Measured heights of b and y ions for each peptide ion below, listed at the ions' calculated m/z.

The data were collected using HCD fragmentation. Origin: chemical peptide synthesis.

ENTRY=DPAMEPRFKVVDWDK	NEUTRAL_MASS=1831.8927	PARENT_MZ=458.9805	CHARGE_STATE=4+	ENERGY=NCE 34
mz	Rel. Int.	assignment
147.113	100.0	y1
213.087	26.0	b2
262.140	28.0	y2
284.124	17.0	b3
331.661	2.0	y5++
415.165	2.0	b4
424.225	6.0	b11+++
430.572	87.0	y10+++
445.243	4.0	y7++
448.219	48.0	y3
473.586	7.0	y11+++
517.266	13.0	y12+++
524.594	6.0	b13+++
540.945	29.0	y13+++
563.246	50.0	y4
573.296	8.0	y14+++
596.827	3.0	y9++
635.834	4.0	b11++
645.354	86.0	y10++
662.314	34.0	y5
709.875	35.0	y11++
761.383	10.0	y6
775.395	23.0	y12++
786.387	3.0	b13++
810.914	9.0	y13++
//

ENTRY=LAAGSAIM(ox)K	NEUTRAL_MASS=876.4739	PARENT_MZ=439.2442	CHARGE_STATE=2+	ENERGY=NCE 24
mz	Rel. Int.	assignment
147.113	2.0	y1
185.128	53.0	b2
256.166	7.0	b3
294.148	5.0	y2
347.184	6.0	y7++
382.702	3.0	y8++
407.232	3.0	y3
478.269	3.0	y4
565.301	6.0	y5
622.323	26.0	y6
693.360	100.0	y7
764.397	31.0	y8
//

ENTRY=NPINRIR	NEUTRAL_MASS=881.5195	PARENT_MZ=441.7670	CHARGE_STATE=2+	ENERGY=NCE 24
mz	Rel. Int.	assignment
175.119	100.0	y1
212.103	15.0	b2
279.677	6.0	y4++
288.203	14.0	y2
325.187	28.0	b3
336.219	28.0	y5++
384.746	90.0	y6++
558.347	27.0	y4
595.331	24.0	b5
671.431	7.0	y5
708.415	65.0	b6
//

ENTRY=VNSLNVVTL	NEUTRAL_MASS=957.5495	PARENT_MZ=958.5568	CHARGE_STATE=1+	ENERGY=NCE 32
mz	Rel. Int.	assignment
214.119	62.0	b2
233.150	10.0	y2
301.151	49.0	b3
332.218	9.0	y3
414.235	60.0	b4
528.278	100.0	b5
627.346	86.0	b6
726.414	19.0	b7
//

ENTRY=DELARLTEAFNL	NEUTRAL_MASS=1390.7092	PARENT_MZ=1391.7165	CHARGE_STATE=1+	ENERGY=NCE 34
mz	Rel. Int.	assignment
245.077	24.0	b2
358.161	30.0	b3
429.198	18.0	b4
585.299	30.0	b5
799.431	9.0	b7
928.473	34.0	b8
1034.563	9.0	y9
1146.579	15.0	b10
1147.647	81.0	y10
1260.622	15.0	b11
1276.690	100.0	y11
//

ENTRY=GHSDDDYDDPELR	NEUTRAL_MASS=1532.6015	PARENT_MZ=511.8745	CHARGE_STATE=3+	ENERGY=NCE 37
mz	Rel. Int.	assignment
175.119	17.0	y1
195.088	38.0	b2
257.653	25.0	y4++
282.120	9.0	b3
288.203	39.0	y2
397.147	6.0	b4
417.246	19.0	y3
512.174	8.0	b5
514.298	100.0	y4
627.201	44.0	b6
629.325	11.0	y5
744.352	10.0	y6
790.264	6.0	b7
905.291	2.0	b8
//

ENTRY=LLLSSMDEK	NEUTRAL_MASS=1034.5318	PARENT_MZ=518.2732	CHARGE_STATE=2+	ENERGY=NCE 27
mz	Rel. Int.	assignment
227.175	54.0	b2
276.155	6.0	y2
340.259	4.0	b3
391.182	3.0	y3
405.189	3.0	y7++
427.292	1.0	b4
522.223	2.0	y4
609.255	10.0	y5
696.287	41.0	y6
809.371	100.0	y7
922.455	13.0	y8
//

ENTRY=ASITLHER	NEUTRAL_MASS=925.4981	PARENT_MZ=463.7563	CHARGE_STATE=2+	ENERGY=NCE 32
mz	Rel. Int.	assignment
159.076	10.0	b2
175.119	14.0	y1
272.160	2.0	b3
277.656	6.0	y4++
304.162	10.0	y2
328.180	22.0	y5++
373.208	6.0	b4
384.722	16.0	y6++
428.238	14.0	y7++
441.220	39.0	y3
554.305	38.0	y4
655.352	100.0	y5
768.436	20.0	y6
855.468	7.0	y7
//